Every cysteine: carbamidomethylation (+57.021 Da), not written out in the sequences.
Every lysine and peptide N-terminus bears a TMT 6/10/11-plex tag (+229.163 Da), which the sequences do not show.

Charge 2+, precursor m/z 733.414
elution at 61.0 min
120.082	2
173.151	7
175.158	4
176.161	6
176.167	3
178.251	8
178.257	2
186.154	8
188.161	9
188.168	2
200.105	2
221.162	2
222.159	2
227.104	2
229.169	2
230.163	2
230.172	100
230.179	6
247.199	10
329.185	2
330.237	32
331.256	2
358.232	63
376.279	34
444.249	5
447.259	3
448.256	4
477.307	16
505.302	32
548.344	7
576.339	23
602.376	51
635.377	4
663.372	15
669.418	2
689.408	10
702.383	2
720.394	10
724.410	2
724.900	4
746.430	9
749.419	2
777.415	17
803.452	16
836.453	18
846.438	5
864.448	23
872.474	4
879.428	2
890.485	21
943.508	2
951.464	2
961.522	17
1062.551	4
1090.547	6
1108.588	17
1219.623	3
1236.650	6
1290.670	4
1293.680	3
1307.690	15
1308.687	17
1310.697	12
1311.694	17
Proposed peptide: QFASGGSPQ(deam)K
P(correct): 0.98
Formula: C59[13C]8H106N14[15N]2O20
Bonds covered: 8 of 9
Observed mass: 1464.813 Da
Ions assigned:
120.082	2 <immonium F>
173.151	7 <n/a>
175.158	4 <n/a>
176.161	6 <n/a>
176.167	3 <n/a>
178.251	8 <n/a>
178.257	2 <n/a>
186.154	8 <n/a>
188.161	9 <n/a>
188.168	2 <n/a>
200.105	2 <n/a>
221.162	2 <n/a>
222.159	2 <n/a>
227.104	2 <internal-PQ(deam)>
229.169	2 <n/a>
230.163	2 <n/a>
230.172	100 <intact tag>
230.179	6 <n/a>
247.199	10 <n/a>
329.185	2 <n/a>
330.237	32 <a1+>
331.256	2 <n/a>
358.232	63 <b1+>
376.279	34 <y1+>
444.249	5 <n/a>
447.259	3 <n/a>
448.256	4 <n/a>
477.307	16 <a2+>
505.302	32 <b2+>
548.344	7 <a3+>
576.339	23 <b3+>
602.376	51 <y3+>
635.377	4 <a4+>
663.372	15 <b4+>
669.418	2 <n/a>
689.408	10 <y4+>
702.383	2 <b5-H2O+>
720.394	10 <b5+>
724.410	2 <precursor-H2O++>
724.900	4 <precursor-NH3++>
746.430	9 <y5+>
749.419	2 <a6+>
777.415	17 <b6+>
803.452	16 <y6+>
836.453	18 <a7+>
846.438	5 <b7-H2O+>
864.448	23 <b7+>
872.474	4 <y7-H2O+>
879.428	2 <n/a>
890.485	21 <y7+>
943.508	2 <y8-H2O+>
951.464	2 <n/a>
961.522	17 <y8+>
1062.551	4 <a9+>
1090.547	6 <b9+>
1108.588	17 <y9+>
1219.623	3 <n/a>
1236.650	6 <n/a>
1290.670	4 <n/a>
1293.680	3 <n/a>
1307.690	15 <n/a>
1308.687	17 <n/a>
1310.697	12 <n/a>
1311.694	17 <n/a>

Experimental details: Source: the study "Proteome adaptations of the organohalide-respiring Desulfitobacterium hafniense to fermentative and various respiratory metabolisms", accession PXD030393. The sample was taken from Desulfitobacterium hafniense DCB-2. Sample details: strain: DCB-2; material: cells; extract: OFF-Gel peptide fraction; fraction: 12. The digestion used trypsin. Acquisition details: instrument Orbitrap Fusion Lumos, fragmentation HCD.